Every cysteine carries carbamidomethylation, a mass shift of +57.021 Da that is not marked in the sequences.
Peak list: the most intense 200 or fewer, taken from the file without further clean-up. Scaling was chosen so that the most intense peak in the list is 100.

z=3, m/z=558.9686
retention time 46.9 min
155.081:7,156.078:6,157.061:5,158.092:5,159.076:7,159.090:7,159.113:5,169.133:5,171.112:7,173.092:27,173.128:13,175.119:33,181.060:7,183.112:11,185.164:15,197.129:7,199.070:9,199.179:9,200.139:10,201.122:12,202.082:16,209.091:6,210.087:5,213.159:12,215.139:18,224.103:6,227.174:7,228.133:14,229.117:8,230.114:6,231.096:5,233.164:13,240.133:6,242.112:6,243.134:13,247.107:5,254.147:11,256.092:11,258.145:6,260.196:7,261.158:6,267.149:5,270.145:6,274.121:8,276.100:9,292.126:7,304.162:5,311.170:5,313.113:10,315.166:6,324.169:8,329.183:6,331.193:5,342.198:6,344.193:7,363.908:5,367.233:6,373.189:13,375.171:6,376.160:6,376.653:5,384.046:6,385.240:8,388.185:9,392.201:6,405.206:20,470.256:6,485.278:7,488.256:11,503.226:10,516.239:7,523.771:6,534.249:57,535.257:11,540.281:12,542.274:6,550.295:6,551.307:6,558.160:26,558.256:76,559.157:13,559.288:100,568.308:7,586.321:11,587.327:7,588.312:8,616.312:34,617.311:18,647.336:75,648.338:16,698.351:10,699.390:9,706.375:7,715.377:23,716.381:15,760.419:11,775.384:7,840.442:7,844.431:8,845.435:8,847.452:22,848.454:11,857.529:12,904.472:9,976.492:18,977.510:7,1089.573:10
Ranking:
1. ASTVQVLESLLETER, secure
Explained intensity: 29% | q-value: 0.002
Fragment annotation: 158.092 y_1-NH3+, 159.076 b_2+, 175.119 y_1+, 242.112 b_3-H2O+, 304.162 y_2+, 311.170 internal TVQ-H2O, 315.166 y_5-H2O++, 324.169 y_5++, 329.183 internal TVQ, 388.185 y_3-NH3+, 405.206 y_3+, 516.239 y_4-H2O+, 534.249 y_4+, 535.257 y_4+ isotope, 568.308 b_6-H2O+, 586.321 b_6+, 587.327 b_6+ isotope, 647.336 y_5+, 648.338 y_5+ isotope, 699.390 b_7+, 760.419 y_6+, 847.452 y_7+, 848.454 y_7+ isotope, 976.492 y_8+, 1089.573 y_9+

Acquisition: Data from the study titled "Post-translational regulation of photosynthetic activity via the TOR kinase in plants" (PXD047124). The biological source of the sample is Nicotiana benthamiana. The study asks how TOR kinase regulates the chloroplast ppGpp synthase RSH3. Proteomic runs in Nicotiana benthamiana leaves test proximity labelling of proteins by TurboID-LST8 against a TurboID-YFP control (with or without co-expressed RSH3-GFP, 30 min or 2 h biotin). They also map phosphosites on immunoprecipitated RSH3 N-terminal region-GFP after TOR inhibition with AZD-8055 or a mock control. Sample conditions: material: leaf; treatment: AZD-8055 (TOR inhibitor); dose: 10 µM. Proteolytic enzyme: trypsin. Fragmentation: HCD; instrument: Q Exactive.